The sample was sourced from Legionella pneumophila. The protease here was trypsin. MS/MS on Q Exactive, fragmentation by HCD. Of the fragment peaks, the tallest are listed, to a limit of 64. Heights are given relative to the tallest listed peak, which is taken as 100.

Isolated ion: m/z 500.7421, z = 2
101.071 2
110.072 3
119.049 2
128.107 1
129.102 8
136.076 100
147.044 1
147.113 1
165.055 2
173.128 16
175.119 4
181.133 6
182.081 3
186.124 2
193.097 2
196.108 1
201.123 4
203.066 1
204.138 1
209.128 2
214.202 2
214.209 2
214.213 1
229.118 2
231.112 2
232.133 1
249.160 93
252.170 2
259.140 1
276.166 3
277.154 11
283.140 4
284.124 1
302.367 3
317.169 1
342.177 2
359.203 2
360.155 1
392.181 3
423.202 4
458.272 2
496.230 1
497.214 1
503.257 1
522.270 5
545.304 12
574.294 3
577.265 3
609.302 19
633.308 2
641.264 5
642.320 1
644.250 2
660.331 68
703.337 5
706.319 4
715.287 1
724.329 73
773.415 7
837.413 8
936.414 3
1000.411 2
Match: YIDSVM(ox)TR
Probability correct: 0.99
Error: +0.1 ppm
Intensity explained: 79%
Cleavages seen: 7 of 7
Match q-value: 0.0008
Taxon: Legionella pneumophila
Precursor neutral mass: 999.470 Da
Residues whose order the peaks leave open: none
Fragment ions:
| m/z | ion |
|---|---|
| 136.076 | imm(Y) |
| 249.160 | a2 |
| 724.329 | y6 |
| 660.331 | y6-CH4SO |
| 609.302 | y5 |
| 545.304 | y5-CH4SO |
| 277.154 | b2 |
| 837.413 | y7 |
| 773.415 | y7-CH4SO |
| 522.270 | y4 |
| 423.202 | y3 |
| 201.123 | int. ID-CO |
| 175.119 | y1 |
| 706.319 | y6-H2O |
| 392.181 | b3 |
| 276.166 | y2 |
| 458.272 | y4-CH4SO |
| 359.203 | y3-CH4SO |
| 229.118 | int. ID |
| 203.066 | int. DS |